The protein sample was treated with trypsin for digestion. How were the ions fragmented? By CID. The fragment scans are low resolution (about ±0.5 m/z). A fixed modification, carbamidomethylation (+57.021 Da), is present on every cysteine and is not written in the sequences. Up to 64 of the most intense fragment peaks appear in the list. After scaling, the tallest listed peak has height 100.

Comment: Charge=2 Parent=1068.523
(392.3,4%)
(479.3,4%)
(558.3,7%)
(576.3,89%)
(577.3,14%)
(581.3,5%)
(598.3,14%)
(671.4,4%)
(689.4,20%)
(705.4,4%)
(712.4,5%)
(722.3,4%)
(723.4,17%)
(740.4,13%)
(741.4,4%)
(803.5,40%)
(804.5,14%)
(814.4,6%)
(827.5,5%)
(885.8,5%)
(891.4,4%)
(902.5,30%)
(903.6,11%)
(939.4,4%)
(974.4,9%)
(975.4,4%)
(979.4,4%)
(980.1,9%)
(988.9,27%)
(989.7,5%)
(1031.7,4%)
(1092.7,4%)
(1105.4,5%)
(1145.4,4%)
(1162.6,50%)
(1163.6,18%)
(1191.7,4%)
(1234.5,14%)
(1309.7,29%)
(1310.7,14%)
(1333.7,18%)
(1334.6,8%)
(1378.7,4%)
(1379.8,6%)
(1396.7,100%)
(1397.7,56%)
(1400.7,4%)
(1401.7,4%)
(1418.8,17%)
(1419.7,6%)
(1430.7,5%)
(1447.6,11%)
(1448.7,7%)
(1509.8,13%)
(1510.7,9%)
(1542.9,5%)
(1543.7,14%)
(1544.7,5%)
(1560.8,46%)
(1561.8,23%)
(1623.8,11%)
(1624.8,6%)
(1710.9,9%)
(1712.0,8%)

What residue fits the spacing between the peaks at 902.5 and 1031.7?
Peak-to-peak difference 129.2; matches glutamate (E), residue mass 129.0.

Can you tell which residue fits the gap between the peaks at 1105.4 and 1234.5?
Between the peaks lies a gap of 129.1, matching glutamate (E), for which the residue mass is 129.0.

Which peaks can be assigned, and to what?
y4 = 392.3; y5 = 479.3; y6-H2O = 558.3; y6 = 576.3; y6 isotope = 577.3; y7-H2O = 671.4; y7 = 689.4; a8 = 712.4; b8-H2O = 722.3; b8-NH3 = 723.4; b8 = 740.4; b8 isotope = 741.4; y8 = 803.5; y8 isotope = 804.5; b9 = 827.5; y17 2+ = 891.4; y9 = 902.5; y9 isotope = 903.6; b10 = 974.4; b10 isotope = 975.4; y10 = 1031.7; b11 = 1105.4; y11 = 1162.6; y11 isotope = 1163.6; b12 = 1234.5; y12 = 1309.7; y12 isotope = 1310.7; b13 = 1333.7; b13 isotope = 1334.6; y13-H2O = 1378.7; y13 = 1396.7; y13 isotope = 1397.7; b14-NH3 = 1430.7; b14 = 1447.6; b14 isotope = 1448.7; y14 = 1509.8; y14 isotope = 1510.7; b15-H2O = 1542.9; b15-NH3 = 1543.7; b15-NH3 isotope = 1544.7; b15 = 1560.8; b15 isotope = 1561.8; y15 = 1623.8; y15 isotope = 1624.8; y16 = 1710.9; y16 isotope = 1712.0

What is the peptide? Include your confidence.
AAPDASNISFMEVNLPSTGSK 0.99

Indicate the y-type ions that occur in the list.
y4, y5, y6, y7, y8, y9, y10, y11, y12, y13, y14, y15, y16 and y17.

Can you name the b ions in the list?
b8, b9, b10, b11, b12, b13, b14 and b15.

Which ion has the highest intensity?
m/z: 1396.7 | Ion: y13 | Description: the last 13 residues (SFMEVNLPSTGSK), charge 1+